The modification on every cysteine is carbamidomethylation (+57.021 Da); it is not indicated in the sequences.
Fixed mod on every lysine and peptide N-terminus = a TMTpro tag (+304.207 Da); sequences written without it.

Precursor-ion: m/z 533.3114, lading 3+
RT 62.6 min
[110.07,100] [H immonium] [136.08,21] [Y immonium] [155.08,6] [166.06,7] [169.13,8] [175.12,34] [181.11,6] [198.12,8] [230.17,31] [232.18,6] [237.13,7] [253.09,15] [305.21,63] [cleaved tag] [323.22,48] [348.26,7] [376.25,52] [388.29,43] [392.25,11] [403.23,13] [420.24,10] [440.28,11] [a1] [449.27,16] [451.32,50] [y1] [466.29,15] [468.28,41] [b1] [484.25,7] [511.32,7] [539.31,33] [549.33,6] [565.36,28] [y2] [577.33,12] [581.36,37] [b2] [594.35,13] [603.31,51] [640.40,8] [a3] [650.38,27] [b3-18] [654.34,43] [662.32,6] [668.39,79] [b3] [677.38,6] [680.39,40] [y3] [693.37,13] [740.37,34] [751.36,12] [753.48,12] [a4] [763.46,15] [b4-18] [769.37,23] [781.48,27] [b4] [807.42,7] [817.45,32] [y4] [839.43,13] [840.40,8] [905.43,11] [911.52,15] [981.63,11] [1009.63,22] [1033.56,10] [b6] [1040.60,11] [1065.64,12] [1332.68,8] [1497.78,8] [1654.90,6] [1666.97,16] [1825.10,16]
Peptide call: YLSLHDNK - very high, 99%
Modifications: only the fixed ones | Formula: C60[13C]14H118N14[15N]4O20 | Calculated mass: 1596.9121 Da | Share of listed intensity explained: 44% | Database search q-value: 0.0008 | Protein match: WD repeat-containing protein 82 (Wdr82, Q8BFQ4) | Residues: 91-98 | Species: Mus musculus | Observed mass: 1596.912 Da | Stretches of unproven order: none

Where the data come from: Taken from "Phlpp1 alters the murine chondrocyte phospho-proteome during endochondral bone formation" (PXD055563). The sample was sourced from Mus musculus. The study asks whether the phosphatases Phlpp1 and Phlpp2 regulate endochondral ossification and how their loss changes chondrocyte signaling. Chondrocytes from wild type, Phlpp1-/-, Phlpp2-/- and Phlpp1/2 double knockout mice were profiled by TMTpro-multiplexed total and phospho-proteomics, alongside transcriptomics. Digestion enzyme: trypsin. The mass spectrometer was Orbitrap Fusion Lumos.